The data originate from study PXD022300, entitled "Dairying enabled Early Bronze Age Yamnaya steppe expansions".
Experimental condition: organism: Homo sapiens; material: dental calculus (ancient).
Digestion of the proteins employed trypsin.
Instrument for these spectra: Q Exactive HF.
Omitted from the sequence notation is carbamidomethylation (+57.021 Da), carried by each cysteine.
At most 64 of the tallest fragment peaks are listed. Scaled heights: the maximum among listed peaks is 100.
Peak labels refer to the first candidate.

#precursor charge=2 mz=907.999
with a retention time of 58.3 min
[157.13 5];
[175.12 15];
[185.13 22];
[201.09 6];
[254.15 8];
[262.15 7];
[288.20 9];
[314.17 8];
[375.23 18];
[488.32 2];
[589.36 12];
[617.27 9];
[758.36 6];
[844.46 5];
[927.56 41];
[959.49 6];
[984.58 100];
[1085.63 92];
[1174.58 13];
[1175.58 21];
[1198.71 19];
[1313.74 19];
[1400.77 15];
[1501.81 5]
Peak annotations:
- y1, 175.12
- y2, 262.15
- y3, 375.23
- y4, 488.32
- y5, 589.36
- y8, 927.56
- y9, 984.58
- y10, 1085.63
- y11, 1198.71
- y12, 1313.74
- y13, 1400.77
- y14, 1501.81
- b2, 185.13
- b3, 314.17
- b6, 617.27
- a2, 157.13
- int AE, 201.09
Peptide matches:
- LAETSDLTGPQLTILSR: almost certain, 99%
Molecular formula: C78H135N21O28; Intensity explained: 85%; Bonds covered: 13 of 16; Measured neutral mass: 1813.983 Da; Order taken from the database: L1-A2, P10-L12